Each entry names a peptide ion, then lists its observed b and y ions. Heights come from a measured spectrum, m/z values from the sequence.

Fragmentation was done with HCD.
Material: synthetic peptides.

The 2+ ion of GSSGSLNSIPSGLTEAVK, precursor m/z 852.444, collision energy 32
145.061 <2> <b2>; 147.113 <3> <y1>; 232.093 <3> <b3>; 246.181 <2> <y2>;
289.114 <1> <b4>; 317.218 <3> <y3>; 376.146 <2> <b5>; 446.261 <4> <y4>;
489.230 <2> <b6>; 547.309 <6> <y5>; 603.273 <2> <b7>; 660.393 <1> <y6>;
690.305 <3> <b8>; 717.414 <4> <y7>; 803.389 <2> <b9>; 804.446 <4> <y8>;
901.499 <100> <y9>; 1014.583 <9> <y10>; 1101.615 <11> <y11>; 1215.658 <12> <y12>;
1328.742 <3> <y13>

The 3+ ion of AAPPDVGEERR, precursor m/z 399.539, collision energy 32
143.081 <8> <b2>; 166.114 <2> <y2 2+>; 175.119 <13> <y1>; 230.635 <9> <y3 2+>;
323.667 <2> <y5 2+>; 331.220 <5> <y2>; 373.201 <57> <y6 2+>; 430.715 <15> <y7 2+>;
460.263 <2> <y3>; 479.241 <100> <y8 2+>; 527.767 <24> <y9 2+>; 589.305 <2> <y4>;
646.327 <3> <y5>; 745.395 <3> <y6>; 860.422 <2> <y7>; 957.475 <2> <y8>

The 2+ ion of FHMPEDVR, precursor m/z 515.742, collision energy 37
175.119 <19> <y1>; 274.187 <100> <y2>; 285.135 <94> <b2>; 389.214 <6> <y3>;
416.175 <27> <b3>; 442.208 <3> <y7 2+>; 518.257 <2> <y4>; 615.310 <60> <y5>;
746.350 <42> <y6>; 883.409 <2> <y7>